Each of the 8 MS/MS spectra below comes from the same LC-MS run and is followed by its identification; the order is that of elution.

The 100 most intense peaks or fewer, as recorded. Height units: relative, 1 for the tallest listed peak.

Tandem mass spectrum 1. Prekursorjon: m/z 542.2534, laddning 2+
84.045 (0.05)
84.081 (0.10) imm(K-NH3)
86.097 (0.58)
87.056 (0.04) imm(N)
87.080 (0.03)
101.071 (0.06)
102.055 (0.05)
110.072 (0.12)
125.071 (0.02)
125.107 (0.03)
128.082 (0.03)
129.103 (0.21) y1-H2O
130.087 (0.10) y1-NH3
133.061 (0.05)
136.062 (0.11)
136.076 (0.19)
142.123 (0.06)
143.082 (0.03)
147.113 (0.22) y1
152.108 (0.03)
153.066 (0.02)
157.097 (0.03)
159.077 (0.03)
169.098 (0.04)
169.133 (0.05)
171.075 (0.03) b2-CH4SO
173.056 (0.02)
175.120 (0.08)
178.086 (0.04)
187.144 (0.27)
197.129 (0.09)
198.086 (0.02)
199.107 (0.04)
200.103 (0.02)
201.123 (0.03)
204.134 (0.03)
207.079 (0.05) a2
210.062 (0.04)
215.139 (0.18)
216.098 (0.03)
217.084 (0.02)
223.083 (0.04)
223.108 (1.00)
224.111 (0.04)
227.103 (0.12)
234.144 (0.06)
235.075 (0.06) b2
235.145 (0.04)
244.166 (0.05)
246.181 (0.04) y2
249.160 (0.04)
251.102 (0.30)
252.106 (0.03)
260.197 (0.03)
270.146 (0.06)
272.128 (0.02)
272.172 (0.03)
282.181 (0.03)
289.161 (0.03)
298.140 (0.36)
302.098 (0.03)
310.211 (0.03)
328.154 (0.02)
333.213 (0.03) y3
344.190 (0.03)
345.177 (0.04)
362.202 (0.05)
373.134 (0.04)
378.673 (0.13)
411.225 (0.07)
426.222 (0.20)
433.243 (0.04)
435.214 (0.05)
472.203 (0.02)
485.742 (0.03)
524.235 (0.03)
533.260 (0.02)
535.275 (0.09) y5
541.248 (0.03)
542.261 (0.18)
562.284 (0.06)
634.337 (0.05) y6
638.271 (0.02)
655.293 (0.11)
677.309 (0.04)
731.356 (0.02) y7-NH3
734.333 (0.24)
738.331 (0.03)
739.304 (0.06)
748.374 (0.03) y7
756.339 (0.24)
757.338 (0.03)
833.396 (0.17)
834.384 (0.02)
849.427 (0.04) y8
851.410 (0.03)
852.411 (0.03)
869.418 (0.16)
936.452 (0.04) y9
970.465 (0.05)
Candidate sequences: {"M[+15.9949]STNVSDSVK": "strong"}
Bonds covered: 8 of 9
Organism: Caenorhabditis elegans
Further peaks fit a co-eluting peptide: LTITNDHNR, 2+, precursor 542.28. Ions: y1 175.120, b2 215.139, y2 289.161, y3 426.222, y4 541.248, y5 655.293, y6 756.339, y7 869.418, y8 970.465

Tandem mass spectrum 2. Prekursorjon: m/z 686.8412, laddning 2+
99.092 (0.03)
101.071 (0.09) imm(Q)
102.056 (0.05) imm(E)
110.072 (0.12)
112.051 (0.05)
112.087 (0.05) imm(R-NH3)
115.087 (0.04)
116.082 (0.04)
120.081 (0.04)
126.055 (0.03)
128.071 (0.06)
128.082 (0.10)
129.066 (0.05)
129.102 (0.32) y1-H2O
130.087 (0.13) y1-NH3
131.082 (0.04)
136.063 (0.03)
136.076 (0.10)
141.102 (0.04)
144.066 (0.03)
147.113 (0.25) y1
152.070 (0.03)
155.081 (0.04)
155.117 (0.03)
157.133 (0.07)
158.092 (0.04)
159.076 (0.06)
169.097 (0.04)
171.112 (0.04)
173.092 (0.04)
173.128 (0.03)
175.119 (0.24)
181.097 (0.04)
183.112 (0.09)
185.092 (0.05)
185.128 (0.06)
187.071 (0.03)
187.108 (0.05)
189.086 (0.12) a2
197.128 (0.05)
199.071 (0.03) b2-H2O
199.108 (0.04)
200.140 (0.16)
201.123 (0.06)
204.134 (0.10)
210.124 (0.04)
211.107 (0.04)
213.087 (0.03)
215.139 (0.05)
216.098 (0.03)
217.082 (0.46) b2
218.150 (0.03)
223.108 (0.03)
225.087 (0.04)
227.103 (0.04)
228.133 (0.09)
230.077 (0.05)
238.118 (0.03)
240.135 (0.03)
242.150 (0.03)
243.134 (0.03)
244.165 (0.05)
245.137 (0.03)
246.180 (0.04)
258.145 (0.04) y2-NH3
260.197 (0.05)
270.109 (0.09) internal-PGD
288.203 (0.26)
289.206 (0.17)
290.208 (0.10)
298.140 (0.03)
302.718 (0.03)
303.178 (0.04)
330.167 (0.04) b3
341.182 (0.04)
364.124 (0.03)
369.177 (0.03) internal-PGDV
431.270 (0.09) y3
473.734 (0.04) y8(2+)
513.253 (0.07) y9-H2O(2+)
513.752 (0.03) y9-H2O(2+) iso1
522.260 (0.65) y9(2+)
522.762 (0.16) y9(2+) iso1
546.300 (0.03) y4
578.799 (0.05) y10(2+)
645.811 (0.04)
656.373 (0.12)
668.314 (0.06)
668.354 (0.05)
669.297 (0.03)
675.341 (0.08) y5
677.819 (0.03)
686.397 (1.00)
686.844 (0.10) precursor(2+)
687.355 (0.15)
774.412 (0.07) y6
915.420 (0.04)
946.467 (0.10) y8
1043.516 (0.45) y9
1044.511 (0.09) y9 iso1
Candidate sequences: {"SEIPGDVEDRQK": "very strong"}
Bonds covered: 8 of 11
Organism: Caenorhabditis elegans

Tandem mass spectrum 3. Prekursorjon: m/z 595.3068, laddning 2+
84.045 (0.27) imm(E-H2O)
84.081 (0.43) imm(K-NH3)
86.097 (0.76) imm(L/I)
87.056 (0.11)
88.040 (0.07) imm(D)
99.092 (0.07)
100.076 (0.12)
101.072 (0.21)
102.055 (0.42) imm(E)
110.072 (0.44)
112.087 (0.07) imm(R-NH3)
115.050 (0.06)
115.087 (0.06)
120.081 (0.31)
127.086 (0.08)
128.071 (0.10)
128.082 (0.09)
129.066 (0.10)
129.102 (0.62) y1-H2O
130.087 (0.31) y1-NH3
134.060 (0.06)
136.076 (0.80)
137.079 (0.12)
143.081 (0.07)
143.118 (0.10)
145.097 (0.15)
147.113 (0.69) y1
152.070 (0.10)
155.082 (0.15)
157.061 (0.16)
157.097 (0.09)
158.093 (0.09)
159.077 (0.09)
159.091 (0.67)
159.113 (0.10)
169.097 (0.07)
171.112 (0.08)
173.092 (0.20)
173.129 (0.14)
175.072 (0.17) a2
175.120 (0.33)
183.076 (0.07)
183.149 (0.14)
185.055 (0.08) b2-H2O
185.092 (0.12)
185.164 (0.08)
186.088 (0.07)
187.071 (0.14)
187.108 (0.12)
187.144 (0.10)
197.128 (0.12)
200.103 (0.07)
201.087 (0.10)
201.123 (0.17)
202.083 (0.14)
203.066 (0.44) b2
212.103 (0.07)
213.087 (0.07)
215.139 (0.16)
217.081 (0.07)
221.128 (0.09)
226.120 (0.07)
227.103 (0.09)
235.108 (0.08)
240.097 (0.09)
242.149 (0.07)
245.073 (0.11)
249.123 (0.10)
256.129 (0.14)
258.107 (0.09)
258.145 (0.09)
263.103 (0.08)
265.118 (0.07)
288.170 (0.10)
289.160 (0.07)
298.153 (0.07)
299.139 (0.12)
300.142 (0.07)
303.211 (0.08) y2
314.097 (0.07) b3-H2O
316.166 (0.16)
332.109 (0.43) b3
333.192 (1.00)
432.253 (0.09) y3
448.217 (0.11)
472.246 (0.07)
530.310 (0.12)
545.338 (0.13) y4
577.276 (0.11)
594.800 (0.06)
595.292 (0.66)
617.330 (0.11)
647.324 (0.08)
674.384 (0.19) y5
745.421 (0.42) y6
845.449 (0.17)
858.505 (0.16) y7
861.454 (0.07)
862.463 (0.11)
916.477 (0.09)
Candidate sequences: {"SDELAEIERK": "very strong"}
Bonds covered: 8 of 9
Organism: Caenorhabditis elegans

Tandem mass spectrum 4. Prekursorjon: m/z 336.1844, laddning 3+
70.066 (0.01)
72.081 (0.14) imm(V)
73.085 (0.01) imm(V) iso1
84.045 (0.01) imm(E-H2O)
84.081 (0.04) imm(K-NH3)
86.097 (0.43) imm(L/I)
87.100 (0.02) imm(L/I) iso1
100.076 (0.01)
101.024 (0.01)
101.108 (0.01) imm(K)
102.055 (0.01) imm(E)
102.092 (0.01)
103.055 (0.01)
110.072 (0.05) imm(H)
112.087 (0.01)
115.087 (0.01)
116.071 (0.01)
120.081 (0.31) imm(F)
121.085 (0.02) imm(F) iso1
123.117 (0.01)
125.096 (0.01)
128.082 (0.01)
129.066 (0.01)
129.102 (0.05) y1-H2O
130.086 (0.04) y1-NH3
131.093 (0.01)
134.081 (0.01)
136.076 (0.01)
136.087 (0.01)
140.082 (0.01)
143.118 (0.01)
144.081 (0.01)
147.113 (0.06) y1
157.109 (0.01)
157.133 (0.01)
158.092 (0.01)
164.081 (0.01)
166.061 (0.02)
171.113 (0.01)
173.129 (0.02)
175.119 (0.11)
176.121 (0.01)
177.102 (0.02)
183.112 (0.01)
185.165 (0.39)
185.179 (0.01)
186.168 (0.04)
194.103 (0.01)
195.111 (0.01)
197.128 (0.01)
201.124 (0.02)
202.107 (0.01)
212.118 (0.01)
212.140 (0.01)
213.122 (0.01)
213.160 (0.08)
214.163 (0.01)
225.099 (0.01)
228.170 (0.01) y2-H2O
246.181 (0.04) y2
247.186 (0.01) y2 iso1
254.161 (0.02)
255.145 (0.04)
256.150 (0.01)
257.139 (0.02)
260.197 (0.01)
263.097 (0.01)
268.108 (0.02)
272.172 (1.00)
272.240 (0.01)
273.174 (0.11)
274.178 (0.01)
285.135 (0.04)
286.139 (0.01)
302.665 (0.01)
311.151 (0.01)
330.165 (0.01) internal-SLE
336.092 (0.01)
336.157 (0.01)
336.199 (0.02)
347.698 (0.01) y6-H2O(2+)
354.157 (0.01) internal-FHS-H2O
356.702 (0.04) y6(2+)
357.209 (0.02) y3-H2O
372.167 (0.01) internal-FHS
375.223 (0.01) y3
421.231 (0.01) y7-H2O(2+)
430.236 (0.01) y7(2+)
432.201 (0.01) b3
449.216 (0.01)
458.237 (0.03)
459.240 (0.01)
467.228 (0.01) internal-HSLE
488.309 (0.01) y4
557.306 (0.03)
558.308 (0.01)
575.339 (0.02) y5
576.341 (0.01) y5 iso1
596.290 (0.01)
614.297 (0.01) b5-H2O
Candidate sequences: {"FFHSLEVK": "very strong"}
Bonds covered: 7 of 7
Organism: Caenorhabditis elegans

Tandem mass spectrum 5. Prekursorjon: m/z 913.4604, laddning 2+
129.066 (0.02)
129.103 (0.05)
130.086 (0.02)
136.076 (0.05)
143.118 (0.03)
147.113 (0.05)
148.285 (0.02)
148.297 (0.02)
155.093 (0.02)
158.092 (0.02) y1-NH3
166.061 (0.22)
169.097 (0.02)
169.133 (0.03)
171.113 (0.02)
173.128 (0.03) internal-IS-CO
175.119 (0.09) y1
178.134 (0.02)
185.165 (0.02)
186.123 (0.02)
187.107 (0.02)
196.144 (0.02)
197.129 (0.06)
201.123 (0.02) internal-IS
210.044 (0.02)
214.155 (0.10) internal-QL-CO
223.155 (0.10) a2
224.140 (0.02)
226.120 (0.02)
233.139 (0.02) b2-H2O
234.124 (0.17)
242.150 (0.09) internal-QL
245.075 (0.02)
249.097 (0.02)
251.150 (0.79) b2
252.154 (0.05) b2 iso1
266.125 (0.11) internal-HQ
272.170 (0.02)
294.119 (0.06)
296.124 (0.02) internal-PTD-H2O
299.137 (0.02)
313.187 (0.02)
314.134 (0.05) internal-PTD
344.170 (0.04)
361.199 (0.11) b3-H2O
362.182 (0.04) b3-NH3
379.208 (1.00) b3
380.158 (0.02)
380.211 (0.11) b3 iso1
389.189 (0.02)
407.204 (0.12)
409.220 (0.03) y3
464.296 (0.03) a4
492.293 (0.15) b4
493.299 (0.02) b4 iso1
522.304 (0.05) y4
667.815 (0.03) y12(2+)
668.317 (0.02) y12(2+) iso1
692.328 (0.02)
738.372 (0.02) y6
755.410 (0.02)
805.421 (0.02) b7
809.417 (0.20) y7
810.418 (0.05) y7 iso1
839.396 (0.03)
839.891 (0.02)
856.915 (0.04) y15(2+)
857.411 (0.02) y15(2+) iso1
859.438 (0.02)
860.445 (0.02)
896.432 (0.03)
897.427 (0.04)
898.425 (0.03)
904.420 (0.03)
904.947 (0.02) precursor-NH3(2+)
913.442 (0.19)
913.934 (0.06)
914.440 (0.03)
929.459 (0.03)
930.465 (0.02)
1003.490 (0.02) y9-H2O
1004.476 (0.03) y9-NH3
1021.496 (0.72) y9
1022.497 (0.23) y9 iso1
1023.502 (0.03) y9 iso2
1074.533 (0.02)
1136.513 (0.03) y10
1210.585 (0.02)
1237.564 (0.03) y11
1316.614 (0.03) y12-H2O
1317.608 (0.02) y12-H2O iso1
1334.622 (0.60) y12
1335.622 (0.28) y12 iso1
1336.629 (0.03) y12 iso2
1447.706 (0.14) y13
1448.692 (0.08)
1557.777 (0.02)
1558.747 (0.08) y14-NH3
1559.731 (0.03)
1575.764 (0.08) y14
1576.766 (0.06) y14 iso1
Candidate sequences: {"IHQLPTDPDASEISFR": "very strong"}
Bonds covered: 12 of 15
Organism: Caenorhabditis elegans

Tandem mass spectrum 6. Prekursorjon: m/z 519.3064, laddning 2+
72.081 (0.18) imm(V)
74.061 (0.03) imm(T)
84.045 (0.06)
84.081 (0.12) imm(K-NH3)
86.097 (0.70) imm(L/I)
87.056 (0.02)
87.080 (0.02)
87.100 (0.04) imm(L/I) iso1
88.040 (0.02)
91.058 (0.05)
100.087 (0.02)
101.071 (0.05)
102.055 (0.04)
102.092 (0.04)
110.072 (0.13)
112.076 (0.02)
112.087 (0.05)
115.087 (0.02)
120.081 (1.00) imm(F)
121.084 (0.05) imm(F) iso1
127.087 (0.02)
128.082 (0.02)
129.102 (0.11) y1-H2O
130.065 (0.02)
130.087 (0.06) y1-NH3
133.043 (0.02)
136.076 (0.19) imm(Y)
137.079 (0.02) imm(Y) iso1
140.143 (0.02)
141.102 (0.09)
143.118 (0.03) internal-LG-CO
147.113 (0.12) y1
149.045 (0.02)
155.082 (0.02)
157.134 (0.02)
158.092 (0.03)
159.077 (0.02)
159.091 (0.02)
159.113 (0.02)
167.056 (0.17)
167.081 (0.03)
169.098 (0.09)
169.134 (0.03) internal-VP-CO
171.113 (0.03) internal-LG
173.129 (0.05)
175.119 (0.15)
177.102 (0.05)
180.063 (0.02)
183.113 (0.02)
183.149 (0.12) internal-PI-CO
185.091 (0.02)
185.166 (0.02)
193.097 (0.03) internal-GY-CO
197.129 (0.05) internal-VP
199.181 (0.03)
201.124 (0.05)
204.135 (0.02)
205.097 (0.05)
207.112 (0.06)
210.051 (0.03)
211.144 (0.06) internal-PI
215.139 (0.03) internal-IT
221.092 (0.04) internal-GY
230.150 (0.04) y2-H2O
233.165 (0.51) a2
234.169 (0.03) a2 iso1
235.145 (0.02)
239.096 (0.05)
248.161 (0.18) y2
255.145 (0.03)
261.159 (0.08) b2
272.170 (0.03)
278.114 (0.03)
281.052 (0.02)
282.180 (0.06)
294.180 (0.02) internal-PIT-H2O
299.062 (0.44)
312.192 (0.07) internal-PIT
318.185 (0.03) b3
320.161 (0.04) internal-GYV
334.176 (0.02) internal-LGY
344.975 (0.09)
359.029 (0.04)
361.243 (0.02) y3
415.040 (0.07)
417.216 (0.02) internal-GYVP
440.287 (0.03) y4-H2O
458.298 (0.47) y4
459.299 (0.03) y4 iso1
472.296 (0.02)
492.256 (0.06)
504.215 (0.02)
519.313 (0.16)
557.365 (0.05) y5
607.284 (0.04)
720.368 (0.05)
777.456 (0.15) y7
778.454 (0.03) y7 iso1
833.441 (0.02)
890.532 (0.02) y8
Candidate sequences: {"FLGYVPITK": "very strong"}
Bonds covered: 8 of 8
Organism: Caenorhabditis elegans

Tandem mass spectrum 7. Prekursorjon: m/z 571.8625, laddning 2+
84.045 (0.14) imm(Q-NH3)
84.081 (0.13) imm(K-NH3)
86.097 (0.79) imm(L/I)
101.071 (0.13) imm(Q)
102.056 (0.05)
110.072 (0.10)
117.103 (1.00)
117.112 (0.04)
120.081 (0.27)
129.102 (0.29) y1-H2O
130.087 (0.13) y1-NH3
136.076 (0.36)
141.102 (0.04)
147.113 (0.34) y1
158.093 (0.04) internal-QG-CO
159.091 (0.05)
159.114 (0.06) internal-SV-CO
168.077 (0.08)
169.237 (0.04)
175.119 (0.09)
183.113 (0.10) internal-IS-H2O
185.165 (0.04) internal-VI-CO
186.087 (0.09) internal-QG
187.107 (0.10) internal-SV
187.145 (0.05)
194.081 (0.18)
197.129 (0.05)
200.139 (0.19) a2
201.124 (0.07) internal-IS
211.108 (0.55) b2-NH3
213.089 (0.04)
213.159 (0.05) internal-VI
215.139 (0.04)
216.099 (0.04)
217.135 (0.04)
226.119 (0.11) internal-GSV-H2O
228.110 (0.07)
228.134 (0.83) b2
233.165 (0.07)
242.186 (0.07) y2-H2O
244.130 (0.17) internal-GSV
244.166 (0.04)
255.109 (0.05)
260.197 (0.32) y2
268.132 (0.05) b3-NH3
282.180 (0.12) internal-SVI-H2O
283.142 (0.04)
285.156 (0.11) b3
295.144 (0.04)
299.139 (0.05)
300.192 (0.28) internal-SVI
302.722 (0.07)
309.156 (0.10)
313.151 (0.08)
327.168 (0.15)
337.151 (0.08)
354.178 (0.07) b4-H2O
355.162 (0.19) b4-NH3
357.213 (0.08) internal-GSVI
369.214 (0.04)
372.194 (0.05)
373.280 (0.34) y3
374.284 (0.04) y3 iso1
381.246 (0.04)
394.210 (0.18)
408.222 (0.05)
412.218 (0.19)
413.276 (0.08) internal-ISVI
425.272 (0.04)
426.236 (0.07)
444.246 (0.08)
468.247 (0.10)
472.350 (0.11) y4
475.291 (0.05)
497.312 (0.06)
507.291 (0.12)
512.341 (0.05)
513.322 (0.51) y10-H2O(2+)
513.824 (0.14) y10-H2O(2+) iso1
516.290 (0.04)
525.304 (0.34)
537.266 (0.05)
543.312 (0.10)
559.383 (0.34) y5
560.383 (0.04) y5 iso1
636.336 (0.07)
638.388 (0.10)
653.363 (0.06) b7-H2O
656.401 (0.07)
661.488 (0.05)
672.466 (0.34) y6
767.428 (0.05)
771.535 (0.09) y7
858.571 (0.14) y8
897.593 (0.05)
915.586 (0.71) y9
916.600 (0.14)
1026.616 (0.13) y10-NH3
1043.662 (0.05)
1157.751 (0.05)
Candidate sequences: {"VQGSVISVILK": "very strong"}
Bonds covered: 9 of 10
Organism: Caenorhabditis elegans

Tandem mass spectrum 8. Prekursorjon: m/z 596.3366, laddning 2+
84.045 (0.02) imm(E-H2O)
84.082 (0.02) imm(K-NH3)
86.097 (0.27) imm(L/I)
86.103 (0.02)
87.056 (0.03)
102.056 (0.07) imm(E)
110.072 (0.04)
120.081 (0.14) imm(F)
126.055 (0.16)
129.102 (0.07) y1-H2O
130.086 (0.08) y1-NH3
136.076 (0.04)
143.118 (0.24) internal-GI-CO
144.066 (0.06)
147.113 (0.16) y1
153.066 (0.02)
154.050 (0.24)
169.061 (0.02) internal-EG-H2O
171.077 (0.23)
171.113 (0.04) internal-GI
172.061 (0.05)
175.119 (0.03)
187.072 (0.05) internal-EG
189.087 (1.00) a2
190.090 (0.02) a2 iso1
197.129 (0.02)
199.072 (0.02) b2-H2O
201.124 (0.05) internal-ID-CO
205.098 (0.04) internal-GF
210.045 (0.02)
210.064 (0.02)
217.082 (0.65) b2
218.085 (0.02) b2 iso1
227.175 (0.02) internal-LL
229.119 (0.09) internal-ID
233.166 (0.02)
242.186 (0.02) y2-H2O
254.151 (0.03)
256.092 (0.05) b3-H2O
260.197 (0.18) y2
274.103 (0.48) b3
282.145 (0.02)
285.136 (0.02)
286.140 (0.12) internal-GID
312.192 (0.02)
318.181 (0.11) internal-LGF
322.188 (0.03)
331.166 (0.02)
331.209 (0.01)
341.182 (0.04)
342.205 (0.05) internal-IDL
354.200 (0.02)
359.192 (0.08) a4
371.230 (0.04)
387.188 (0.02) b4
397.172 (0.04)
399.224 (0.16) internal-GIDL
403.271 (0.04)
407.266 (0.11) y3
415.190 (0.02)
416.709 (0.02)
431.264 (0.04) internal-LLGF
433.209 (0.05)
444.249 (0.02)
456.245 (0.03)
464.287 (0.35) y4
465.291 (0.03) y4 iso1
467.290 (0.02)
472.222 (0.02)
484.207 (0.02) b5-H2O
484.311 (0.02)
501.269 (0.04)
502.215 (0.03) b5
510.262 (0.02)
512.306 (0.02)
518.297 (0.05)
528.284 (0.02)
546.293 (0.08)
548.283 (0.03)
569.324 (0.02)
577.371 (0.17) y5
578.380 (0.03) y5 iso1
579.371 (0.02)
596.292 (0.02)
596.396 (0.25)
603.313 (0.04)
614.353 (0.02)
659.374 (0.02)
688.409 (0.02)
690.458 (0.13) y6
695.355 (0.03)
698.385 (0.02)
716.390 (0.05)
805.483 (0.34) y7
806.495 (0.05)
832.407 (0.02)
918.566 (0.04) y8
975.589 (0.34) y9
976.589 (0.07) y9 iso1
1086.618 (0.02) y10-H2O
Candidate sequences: {"SEGIDLLGFLK": "very strong"}
Bonds covered: 9 of 10
Organism: Caenorhabditis elegans

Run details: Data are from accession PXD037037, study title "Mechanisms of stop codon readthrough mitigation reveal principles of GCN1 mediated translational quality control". The study covers Caenorhabditis elegans and Homo sapiens. Digestion enzyme: trypsin. Instrument: Q Exactive HF (fragmentation by HCD).